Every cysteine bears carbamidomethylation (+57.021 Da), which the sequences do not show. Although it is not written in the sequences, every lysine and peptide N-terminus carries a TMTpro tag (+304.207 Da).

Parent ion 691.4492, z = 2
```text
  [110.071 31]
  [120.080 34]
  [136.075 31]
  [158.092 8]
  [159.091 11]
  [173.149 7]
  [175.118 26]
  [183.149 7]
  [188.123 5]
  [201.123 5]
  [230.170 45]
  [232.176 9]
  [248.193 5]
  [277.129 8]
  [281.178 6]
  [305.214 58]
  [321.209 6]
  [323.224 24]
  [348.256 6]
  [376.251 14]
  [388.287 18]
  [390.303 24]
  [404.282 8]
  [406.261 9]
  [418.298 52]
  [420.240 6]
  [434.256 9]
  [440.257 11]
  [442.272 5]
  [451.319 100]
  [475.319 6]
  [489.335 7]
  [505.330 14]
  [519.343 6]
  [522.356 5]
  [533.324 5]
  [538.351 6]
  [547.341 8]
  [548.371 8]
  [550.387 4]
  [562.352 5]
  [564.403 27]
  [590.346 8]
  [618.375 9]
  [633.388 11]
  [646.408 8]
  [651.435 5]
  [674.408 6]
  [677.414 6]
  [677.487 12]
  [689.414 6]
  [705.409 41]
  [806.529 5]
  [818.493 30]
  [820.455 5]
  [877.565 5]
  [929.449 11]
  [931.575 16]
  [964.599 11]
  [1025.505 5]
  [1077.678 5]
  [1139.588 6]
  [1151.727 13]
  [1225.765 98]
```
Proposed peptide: LSAEILK
Posterior probability: 70%
Alternative assignments: LSAELLK - 30%
Leucine and isoleucine cannot be told apart here.
Fragment assignments (first sequence): tag ion = 305.21; a1 = 390.30; b1 = 418.30; y1 = 451.32; b2 = 505.33; a3 = 548.37; y2 = 564.40; a4 = 677.41; y3 = 677.49; b4 = 705.41; y4 = 806.53; b5 = 818.49; y5 = 877.57; b6 = 931.58; y6 = 964.60

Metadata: Source species: Mus musculus. Experimental condition: material: chondrocytes; extract: total protein (unenriched); fraction: 01. Digestion was done with trypsin. MS instrument: Orbitrap Fusion Lumos.